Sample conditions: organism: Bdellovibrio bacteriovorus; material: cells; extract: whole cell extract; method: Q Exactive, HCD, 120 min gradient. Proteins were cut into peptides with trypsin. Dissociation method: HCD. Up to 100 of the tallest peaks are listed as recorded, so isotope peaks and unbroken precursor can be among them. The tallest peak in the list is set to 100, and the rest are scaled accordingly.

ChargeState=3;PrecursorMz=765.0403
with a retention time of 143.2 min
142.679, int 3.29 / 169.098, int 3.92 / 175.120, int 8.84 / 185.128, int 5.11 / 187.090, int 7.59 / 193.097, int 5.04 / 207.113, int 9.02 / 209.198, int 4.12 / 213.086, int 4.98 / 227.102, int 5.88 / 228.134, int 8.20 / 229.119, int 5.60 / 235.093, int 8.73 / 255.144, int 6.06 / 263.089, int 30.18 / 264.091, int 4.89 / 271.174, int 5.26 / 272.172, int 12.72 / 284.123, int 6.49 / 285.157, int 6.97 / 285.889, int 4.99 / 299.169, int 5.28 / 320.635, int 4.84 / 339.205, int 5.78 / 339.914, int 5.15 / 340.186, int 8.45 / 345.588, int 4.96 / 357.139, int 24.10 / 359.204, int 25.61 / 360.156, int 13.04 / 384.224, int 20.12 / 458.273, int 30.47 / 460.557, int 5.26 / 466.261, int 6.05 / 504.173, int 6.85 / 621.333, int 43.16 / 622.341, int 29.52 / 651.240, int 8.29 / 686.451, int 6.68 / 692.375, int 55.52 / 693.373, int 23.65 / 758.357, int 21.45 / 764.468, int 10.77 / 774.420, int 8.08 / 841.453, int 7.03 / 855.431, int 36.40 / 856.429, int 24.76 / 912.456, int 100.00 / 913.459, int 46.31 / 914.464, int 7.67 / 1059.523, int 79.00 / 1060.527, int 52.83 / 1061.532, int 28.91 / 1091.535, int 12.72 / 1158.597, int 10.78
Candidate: MMVGPEIFETVFGYAYVSPR, probability 0.99
Modifications: none
Molecular formula: C107H157N23O29S2
Calculated monoisotopic mass: 2292.0959 Da
Mass error: +1.4 ppm
Matched intensity: 76%
Backbone bonds with an ion: 12 of 19
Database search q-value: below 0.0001
Organism: Bdellovibrio bacteriovorus
Stretches of unproven order: V3-I7, F8-T10
Fragment annotation:
m/z 912.456: y8
m/z 1059.523: y9
m/z 692.375: y6
m/z 1060.527: y9 isotope
m/z 913.459: y8 isotope
m/z 621.333: y5
m/z 855.431: y7
m/z 458.273: y4
m/z 263.089: b2
m/z 622.341: y5 isotope
m/z 1061.532: y9 2nd isotope
m/z 359.204: y3
m/z 856.429: y7 isotope
m/z 693.373: y6 isotope
m/z 758.357: b7
m/z 272.172: y2
m/z 1158.597: y10
m/z 175.120: y1
m/z 235.093: a2
m/z 340.186: int PEI
m/z 914.464: y8 2nd isotope
m/z 284.123: int GPE
m/z 255.144: y2-NH3
m/z 227.102: int PE
m/z 264.091: b2 isotope